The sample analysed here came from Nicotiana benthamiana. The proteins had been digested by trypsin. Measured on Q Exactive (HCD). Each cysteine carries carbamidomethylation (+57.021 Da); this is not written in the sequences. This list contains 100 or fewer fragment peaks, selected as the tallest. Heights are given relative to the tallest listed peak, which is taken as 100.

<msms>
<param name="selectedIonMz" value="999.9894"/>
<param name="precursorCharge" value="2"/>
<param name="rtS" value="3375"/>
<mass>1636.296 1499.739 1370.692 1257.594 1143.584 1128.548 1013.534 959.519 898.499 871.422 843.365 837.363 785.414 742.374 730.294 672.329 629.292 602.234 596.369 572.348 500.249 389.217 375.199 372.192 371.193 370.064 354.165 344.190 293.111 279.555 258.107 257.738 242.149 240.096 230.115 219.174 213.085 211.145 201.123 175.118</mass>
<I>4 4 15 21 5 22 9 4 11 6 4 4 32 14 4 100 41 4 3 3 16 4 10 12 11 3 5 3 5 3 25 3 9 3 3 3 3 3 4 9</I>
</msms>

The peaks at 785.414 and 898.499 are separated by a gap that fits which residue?
The match is leucine or isoleucine (L/I): gap 113.085, residue mass 113.084.

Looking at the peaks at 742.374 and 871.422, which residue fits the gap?
Peak-to-peak difference 129.048; matches glutamate (E), residue mass 129.043.

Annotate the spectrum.
672.329 y6, 629.292 b5, 785.414 y7, 258.107 int(QE), 1128.548 y10, 1257.594 y11, 500.249 b4, 1370.692 y12, 742.374 b6, 372.192 b3, 371.193 int(IQE), 898.499 y8, 375.199 y3, 1013.534 y9, 175.118 y1, 242.149 int(IQ), 871.422 b7, 1499.739 y13, 389.217 int(FIQ), 211.145 int(LP), 230.115 int(QE-CO), 240.096 int(QE-H2O)

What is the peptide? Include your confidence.
[-17.0265]-QFIQELEDDILPAEAER
Posterior probability: 99%

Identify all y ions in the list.
y1, y3, y6, y7, y8, y9, y10, y11, y12 and y13.

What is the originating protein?
Serrate RNA effector molecule isoform X1 (LOC104214238, A0A1U7VB37, Nicotiana sylvestris), residues 212 to 228 (shared; other genes: 2).

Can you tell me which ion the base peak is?
The peak at m/z 672.329 belongs to y6, i.e. the last 6 residues (PAEAER), charge 1+.

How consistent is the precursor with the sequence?
Theoretical m/z = 999.9864, thus error = +3.0 ppm.